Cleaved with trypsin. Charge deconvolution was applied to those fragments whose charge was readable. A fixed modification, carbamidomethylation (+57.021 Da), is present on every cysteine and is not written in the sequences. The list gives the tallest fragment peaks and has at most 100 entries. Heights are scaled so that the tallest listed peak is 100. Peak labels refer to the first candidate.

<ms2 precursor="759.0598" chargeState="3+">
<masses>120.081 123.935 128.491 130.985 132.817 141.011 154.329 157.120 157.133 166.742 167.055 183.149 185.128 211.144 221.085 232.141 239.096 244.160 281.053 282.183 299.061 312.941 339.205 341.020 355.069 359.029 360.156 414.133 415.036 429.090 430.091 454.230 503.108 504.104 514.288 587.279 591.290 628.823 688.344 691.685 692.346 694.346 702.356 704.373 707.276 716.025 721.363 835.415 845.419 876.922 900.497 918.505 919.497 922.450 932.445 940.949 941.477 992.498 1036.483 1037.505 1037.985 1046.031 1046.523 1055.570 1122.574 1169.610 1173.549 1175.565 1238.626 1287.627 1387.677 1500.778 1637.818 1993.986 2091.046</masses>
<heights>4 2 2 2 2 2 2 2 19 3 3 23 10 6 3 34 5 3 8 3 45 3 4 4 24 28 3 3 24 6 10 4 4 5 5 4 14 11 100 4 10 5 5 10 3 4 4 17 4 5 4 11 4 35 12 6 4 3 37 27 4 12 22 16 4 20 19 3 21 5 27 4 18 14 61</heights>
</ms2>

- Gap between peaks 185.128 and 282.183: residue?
  Spacing 97.055 -> proline (P), residue mass 97.053.

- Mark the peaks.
  120.081 (imm F), 157.133 (a2), 183.149 (internal PL-CO), 185.128 (b2), 211.144 (internal PL), 232.141 (y2), 282.183 (b3), 339.205 (internal PLQ), 360.156 (internal LMD), 454.230 (internal PLQD), 587.279 (y10^2+), 591.290 (y5), 688.344 (y6), 694.346 (y12^2+), 704.373 (internal PLQDHI), 721.363 (y19^3+), 835.415 (y7), 876.922 (y15^2+), 922.450 (y8), 932.445 (y16-NH3^2+), 940.949 (y16^2+), 1036.483 (y9), 1037.505 (y18-NH3^2+), 1046.031 (y18^2+), 1046.523 (y18^2+ isotope), 1173.549 (y10), 1387.677 (y12), 1500.778 (y13), 1637.818 (y14), 1993.986 (y17), 2091.046 (y18)

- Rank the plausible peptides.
  1) LAPLQDHITLHNSFPLMDGR (confidence 0.99)